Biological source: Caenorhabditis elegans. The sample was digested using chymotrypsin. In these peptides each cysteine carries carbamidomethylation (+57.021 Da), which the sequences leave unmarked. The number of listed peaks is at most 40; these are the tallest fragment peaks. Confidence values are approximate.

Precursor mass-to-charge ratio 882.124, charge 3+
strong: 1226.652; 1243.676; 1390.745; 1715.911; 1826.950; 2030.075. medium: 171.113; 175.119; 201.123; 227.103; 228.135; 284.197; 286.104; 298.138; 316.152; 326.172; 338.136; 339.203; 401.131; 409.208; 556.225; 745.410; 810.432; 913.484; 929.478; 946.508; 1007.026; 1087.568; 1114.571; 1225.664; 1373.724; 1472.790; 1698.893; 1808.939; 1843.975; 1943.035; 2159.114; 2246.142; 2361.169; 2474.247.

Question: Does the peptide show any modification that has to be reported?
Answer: None.

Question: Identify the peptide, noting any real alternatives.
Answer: AVLDSESVQPEVFPSISESNVRVR
Estimated confidence: near certain

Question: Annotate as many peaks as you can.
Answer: 171.113 is b2 | 175.119 is y1 | 201.123 is int(SI) | 227.103 is int(PE) | 228.135 is int(VQ) | 284.197 is b3 | 298.138 is int(LDS-18) | 316.152 is int(LDS) | 326.172 is int(PEV) | 745.410 is y13^2 | 913.484 is y16-18^2 | 929.478 is y8-17 | 946.508 is y8 | 1007.026 is y18-17^2 | 1114.571 is y20-18^2 | 1225.664 is y11-18 | 1226.652 is y11-17 | 1243.676 is y11 | 1373.724 is y12-17 | 1390.745 is y12 | 1472.790 is y13-17 | 1698.893 is y15-17 | 1715.911 is y15 | 1826.950 is y16-17 | 1843.975 is y16 | 1943.035 is y17 | 2030.075 is y18 | 2159.114 is y19 | 2246.142 is y20 | 2361.169 is y21 | 2474.247 is y22

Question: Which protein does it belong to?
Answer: Phosphatidylcholine transfer protein (C06H2.2, Q17764), residues 190 to 213.